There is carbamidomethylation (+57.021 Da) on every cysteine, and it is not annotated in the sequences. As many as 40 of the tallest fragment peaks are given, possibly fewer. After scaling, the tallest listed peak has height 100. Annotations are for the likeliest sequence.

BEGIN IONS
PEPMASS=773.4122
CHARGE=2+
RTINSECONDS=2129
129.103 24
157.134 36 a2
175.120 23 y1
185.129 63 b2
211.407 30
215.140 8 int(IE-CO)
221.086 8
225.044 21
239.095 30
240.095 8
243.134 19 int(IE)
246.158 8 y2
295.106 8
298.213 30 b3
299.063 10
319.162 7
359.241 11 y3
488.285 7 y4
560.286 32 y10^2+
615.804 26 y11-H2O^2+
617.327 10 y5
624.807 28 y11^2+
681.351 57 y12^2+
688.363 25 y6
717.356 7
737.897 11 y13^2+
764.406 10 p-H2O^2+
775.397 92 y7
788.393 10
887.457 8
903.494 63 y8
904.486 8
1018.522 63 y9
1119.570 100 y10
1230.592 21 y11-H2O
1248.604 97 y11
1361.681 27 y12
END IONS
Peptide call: ALIETDKSAEEIAR [high, 99%]
Modified residues: none
Cleavages seen: 13 of 13
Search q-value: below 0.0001
Organism: Brucella abortus
Observed mass: 1544.810 Da
Order taken from the database: none
Probable second peptide in the scan: KIAQAALSTDGSSEAVANANVDGK [z=3] - y3 319.162, y7 717.356, y8 788.393, y9 887.457

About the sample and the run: Biological source: Brucella abortus. Sample details: strain: 104-M; material: cells. Proteins were proteolysed with trypsin. Recorded on Q Exactive.